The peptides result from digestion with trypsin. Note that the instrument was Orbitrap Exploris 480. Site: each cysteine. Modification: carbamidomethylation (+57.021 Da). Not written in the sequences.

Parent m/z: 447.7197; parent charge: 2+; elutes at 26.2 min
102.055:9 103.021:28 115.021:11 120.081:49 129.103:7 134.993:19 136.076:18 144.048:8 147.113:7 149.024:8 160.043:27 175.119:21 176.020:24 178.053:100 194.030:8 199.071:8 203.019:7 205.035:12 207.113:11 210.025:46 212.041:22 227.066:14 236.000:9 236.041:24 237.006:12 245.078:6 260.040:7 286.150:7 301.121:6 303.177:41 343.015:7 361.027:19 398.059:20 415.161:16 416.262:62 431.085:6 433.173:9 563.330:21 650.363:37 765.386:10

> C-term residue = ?
The residue is arginine (R).

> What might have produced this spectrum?
EDSFLQR
Posterior probability: 99%
Other contenders: none

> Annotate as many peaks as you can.
102.055: a(1)
120.081: immonium F
175.119: y(1)
227.066: b(2)-H2O
245.078: b(2)
286.150: y(2)-NH3
303.177: y(2)
416.262: y(3)
563.330: y(4)
650.363: y(5)
765.386: y(6)

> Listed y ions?
y1, y2, y3, y4, y5 and y6.

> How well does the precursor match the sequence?
The deviation from the calculated m/z of 447.7194 is +0.6 ppm.

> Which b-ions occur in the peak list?
b2.

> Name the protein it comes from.
Epidermal growth factor receptor (EGFR, P00533), residues 1062 to 1068.